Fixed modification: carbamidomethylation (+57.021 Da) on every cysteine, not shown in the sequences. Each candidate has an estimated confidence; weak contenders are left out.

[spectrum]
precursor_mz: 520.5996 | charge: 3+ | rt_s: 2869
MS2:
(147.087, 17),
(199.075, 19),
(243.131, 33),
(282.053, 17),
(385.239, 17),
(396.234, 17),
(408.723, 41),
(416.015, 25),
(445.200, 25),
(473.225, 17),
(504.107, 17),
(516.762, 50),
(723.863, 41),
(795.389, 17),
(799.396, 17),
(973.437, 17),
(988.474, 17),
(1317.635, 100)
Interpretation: LEGLDTDWDALRR - 0.90
Modified residues: none
Chemical formula: C67H106N20O23
Calculated mass: 1558.7740 Da
Explained intensity: 53%
Backbone bonds with an ion: 4 of 12
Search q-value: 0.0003
Protein: Spectrin beta chain, erythrocytic (Sptb, P15508)
Protein positions: 1135-1147
Observed mass: 1558.777 Da
Residues whose order the peaks leave open: G3-D5, T6-D7, W8-R13
Peak identities:
| m/z | ion |
|---|---|
| 243.13 | b2 |
| 408.72 | y6++ |
| 516.76 | y8++ |
| 723.86 | y12++ |
| 1317.64 | y11 |

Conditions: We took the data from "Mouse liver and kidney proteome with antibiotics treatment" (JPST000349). The specimen is from Mus musculus. Sample conditions: material: liver. Proteins were subjected to digestion with trypsin. Spectrometer: TripleTOF 5600.